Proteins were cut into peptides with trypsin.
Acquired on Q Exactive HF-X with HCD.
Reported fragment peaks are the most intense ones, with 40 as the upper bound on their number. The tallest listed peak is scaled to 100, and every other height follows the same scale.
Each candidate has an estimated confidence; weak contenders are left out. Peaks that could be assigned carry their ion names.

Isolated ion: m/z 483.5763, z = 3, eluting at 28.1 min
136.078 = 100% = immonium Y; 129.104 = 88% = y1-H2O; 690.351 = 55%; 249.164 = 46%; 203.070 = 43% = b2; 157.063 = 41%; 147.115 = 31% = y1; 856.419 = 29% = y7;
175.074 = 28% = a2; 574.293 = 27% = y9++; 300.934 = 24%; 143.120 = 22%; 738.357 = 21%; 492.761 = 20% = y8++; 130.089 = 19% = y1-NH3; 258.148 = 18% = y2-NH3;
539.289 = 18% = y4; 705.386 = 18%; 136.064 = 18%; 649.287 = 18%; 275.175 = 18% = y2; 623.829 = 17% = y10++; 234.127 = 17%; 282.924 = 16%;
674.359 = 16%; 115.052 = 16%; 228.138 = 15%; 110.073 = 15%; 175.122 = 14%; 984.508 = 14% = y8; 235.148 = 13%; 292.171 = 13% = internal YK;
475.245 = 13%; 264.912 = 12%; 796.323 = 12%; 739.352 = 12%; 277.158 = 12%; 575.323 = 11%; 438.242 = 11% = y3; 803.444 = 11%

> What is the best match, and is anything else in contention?
  SDVYKDTTTYQK (very high)

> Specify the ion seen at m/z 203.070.
m/z 203.070 is assigned as b2, that is, the first 2 residues (SD), charge 1+.

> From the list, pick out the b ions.
b2.

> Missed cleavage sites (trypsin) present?
Count: 1. Location: after K5.

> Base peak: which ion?
Ion: immonium Y. m/z: 136.078. Corresponds to the immonium ion of tyrosine.